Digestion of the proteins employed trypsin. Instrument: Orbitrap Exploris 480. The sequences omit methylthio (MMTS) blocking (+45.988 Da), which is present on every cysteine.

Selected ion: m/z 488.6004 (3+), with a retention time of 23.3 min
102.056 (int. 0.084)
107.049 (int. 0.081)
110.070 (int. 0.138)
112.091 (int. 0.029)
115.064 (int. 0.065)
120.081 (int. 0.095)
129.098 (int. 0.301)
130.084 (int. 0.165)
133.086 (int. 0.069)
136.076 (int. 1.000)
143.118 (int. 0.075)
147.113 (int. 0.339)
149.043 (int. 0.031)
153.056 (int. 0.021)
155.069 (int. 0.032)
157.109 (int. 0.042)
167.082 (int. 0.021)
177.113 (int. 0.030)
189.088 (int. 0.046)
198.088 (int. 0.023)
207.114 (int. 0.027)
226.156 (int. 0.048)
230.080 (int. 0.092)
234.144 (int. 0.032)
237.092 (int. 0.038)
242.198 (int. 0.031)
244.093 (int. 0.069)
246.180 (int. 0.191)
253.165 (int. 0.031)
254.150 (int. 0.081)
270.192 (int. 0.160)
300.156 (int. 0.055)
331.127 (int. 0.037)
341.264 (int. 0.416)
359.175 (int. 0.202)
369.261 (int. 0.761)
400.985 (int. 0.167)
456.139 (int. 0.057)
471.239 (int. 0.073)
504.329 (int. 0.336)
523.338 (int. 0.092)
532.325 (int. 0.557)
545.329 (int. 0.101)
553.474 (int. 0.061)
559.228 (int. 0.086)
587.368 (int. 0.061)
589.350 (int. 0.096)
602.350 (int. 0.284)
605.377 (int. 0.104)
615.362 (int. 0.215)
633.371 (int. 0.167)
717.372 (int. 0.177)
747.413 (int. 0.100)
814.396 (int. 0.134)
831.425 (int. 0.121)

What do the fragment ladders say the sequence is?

The neutral mass of the precursor (m/z 488.6004, 3+) is 1462.779 Da.

y ladder from the C-terminus, baseline water + proton = 19.018:
y1 147.113: +128.095 = K
y2 246.180: +99.067 = V
y ion 545.329: +299.149 = a gap that fits L/I + W (order open)
y ion 602.350: +57.021 = G
y ion 717.372: +115.022 = D
y ion 831.425: +114.053 = N
Between the last y ion and the whole peptide (MH+): 632.36 = an unassigned stretch

b ladder from the N-terminus, baseline proton = 1.007:
b2 270.192: +269.185 = a gap that fits L/I + R (order open)
b3 369.261: +99.069 = V
b4 532.325: +163.064 = Y
b5 633.371: +101.046 = T
b6 747.413: +114.042 = N

The steps fix [269.185]VYTNDG[299.149]VK, where a mass stands for residues that they leave open.

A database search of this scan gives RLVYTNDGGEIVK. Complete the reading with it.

269.185 Da is RL, whose residues add up to 269.185.
299.149 Da is GEI, whose residues add up to 299.148.
Its calculated mass is 1462.778 Da, and the precursor gives 1462.779.

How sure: 99%
Peaks accounted for:
| m/z | ion |
|---|---|
| 136.076 | imm(Y) |
| 369.261 | b3 |
| 532.325 | b4 |
| 341.264 | a3 |
| 147.113 | y1 |
| 504.329 | a4 |
| 602.350 | y6 |
| 615.362 | b5-H2O |
| 246.180 | y2 |
| 717.372 | y7 |
| 633.371 | b5 |
| 130.084 | y1-NH3 |
| 270.192 | b2 |
| 814.396 | y8-NH3 |
| 831.425 | y8 |
| 605.377 | a5 |
| 545.329 | y5 |
| 747.413 | b6 |
| 102.056 | imm(E) |
| 244.093 | internal GGE |
| 300.156 | internal GEI |
| 331.127 | internal TND |
| 242.198 | a2 |
| 253.165 | b2-NH3 |